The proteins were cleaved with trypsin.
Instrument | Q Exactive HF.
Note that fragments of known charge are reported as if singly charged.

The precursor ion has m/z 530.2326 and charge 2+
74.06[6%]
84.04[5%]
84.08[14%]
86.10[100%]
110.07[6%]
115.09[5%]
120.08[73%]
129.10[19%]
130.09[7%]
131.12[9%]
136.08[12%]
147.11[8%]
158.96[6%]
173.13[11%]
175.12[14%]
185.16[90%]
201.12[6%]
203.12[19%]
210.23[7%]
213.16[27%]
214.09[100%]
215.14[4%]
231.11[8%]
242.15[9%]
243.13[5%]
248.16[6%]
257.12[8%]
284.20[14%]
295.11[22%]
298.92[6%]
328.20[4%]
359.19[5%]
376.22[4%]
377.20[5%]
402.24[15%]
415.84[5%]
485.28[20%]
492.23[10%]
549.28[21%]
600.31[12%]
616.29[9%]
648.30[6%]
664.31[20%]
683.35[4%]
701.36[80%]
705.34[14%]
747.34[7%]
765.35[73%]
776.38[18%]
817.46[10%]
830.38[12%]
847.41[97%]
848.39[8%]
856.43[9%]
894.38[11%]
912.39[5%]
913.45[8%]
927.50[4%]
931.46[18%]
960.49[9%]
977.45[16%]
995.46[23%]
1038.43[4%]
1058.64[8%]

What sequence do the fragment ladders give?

Precursor: m/z 530.2326; charge: 2+; neutral mass: 1058.451 Da.

From the C-terminus, the y series, with water plus one proton (19.018) as its origin:
y1 175.12: +156.10 = R
y ion 402.24: +227.12 = maybe A + R, or L/I + N, or Q + V; order not shown
y ion 549.28: +147.04 = M(+15.99)
y ion 664.31: +115.03 = D
y ion 765.35: +101.04 = T
y ion 912.39: +147.04 = M(+15.99)
Delta (MH+ - last y): 147.07 = F

Reading, N- to C-terminus: FM(+15.99)TDM(+15.99)(227.12 Da)R (unresolved stretches are given as masses).

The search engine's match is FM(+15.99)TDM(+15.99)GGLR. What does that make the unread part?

The gap of 227.12 is GGL, calculated 227.127.
Total: 1058.453 Da calculated, 1058.451 Da from the precursor.

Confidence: almost certain
Fragment ions:
* 74.06 = imm T
* 86.10 = imm L/I
* 120.08 = imm F
* 175.12 = y1
* 231.11 = b2-CH4SO
* 295.11 = b2
* 328.20 = y3-NH3
* 402.24 = y4
* 485.28 = y5-CH4SO
* 549.28 = y5
* 600.31 = y6-CH4SO
* 664.31 = y6
* 701.36 = y7-CH4SO
* 747.34 = y7-H2O
* 765.35 = y7
* 848.39 = y8-CH4SO
* 894.38 = y8-H2O
* 912.39 = y8